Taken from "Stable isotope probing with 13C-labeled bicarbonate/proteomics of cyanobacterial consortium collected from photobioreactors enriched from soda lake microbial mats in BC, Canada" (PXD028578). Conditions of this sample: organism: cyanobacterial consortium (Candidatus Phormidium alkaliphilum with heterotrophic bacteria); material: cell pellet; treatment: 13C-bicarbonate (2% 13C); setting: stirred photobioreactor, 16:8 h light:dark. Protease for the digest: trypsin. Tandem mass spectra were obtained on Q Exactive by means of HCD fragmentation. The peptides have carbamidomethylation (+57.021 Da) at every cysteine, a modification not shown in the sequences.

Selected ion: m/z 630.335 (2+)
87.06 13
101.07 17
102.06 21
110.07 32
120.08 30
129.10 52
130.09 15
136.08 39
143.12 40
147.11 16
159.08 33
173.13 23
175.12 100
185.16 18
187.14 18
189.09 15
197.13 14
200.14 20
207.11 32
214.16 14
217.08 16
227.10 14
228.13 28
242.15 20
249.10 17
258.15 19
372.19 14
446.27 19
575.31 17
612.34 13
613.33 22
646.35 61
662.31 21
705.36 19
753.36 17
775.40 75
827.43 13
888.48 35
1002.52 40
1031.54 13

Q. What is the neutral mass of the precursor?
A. In daltons, 1258.655, from (m/z − 1.00728) × 2.

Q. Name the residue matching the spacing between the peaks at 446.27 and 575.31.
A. The two peaks differ by 129.04; this matches glutamate (E), residue mass 129.04.

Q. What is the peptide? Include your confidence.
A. TGVNLEAETVAR (0.99)

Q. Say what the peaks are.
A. {"imm(N)": 87.06, "imm(E)": 102.06, "b2+": 159.08, "y1+": 175.12, "b3+": 258.15, "b4+": 372.19, "y4+": 446.27, "y5+": 575.31, "y6+": 646.35, "y7+": 775.40, "y8+": 888.48, "y9+": 1002.52}

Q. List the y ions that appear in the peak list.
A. y1, y4, y5, y6, y7, y8 and y9.

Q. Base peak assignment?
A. At m/z 175.12 the ion is y1+, which denotes the last residue (R), charge 1+.